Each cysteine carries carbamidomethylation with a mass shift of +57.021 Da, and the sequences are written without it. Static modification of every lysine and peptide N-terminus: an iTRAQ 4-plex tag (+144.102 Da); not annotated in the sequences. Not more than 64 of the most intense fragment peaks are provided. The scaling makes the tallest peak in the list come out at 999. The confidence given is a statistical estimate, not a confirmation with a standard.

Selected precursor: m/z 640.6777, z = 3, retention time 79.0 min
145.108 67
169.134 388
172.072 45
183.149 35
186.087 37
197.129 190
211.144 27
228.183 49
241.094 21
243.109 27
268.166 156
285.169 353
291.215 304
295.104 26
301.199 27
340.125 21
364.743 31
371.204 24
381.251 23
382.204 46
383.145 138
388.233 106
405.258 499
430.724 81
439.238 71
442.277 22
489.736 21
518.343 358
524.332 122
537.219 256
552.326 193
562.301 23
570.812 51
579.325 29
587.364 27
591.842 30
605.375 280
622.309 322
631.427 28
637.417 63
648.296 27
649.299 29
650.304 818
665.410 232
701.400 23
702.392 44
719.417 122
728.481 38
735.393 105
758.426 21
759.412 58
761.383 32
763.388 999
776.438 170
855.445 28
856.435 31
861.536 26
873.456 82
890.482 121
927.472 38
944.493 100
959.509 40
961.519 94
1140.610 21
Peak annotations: 145.108 -> intact tag; 169.134 -> PV-CO internal; 172.072 -> NG internal; 183.149 -> LP-CO internal; 186.087 -> AN internal; 197.129 -> PV internal; 211.144 -> LP internal; 243.109 -> ANG internal; 268.166 -> PGL internal; 285.169 -> b2-H3PO4; 291.215 -> y1; 381.251 -> PGLL internal; 383.145 -> b2; 388.233 -> y2-NH3; 405.258 -> y2; 518.343 -> y3; 537.219 -> b4; 552.326 -> b5-H3PO4; 570.812 -> y10-NH3++; 579.325 -> y10++; 587.364 -> y4-H2O; 605.375 -> y4; 622.309 -> a5; 650.304 -> b5; 665.410 -> b6-H3PO4; 702.392 -> y5-NH3; 719.417 -> y5; 735.393 -> a6; 758.426 -> y6-H2O; 759.412 -> y6-NH3; 763.388 -> b6; 776.438 -> y6; 861.536 -> b8-H3PO4; 873.456 -> y7-NH3; 890.482 -> y7; 944.493 -> y8-NH3; 959.509 -> b8; 961.519 -> y8; 1140.610 -> y10-NH3
Possible identities: {"AS(ph)PGLLPVANGNSLNK": "99%"}
PTMs: phosphorylation on S2; Calculated monoisotopic mass: 1919.0121 Da; Error: -0.4 ppm; Bonds covered: 12 of 15; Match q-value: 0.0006; From protein: Myocyte-specific enhancer factor 2D (MEF2D, Q14814); Protein positions: 230-245; Organism: Homo sapiens; Observed mass: 1919.011 Da

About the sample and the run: The sample was taken from Homo sapiens. Sample details: strain: HCT116; material: cells; extract: IMAC phosphopeptide enrichment; itraq mix: metastatic clone (116, 117) and non-metastatic parent clone (114, 115). Enzyme: trypsin. Acquired on LTQ Orbitrap Velos.